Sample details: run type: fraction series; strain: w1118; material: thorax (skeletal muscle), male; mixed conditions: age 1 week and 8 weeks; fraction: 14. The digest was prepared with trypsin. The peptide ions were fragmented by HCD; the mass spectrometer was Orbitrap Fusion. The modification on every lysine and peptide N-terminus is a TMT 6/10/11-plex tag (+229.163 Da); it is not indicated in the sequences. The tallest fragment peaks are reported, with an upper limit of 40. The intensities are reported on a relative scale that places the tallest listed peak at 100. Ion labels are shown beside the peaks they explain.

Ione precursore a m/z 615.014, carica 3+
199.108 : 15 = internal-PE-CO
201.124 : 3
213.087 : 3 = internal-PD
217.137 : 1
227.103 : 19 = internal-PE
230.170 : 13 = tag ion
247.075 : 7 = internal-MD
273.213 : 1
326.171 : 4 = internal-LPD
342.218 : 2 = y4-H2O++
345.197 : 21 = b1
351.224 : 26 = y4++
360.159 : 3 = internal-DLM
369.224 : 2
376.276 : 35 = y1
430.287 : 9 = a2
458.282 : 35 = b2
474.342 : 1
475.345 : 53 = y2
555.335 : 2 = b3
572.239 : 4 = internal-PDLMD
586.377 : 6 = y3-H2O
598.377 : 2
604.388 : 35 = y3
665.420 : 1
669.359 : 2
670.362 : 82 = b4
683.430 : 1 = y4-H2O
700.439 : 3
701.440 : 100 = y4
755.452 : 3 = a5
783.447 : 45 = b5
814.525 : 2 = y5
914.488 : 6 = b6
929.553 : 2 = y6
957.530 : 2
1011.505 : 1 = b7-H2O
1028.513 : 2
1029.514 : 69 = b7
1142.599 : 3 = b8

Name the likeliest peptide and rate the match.
DLPDLMDIPEVK (firm)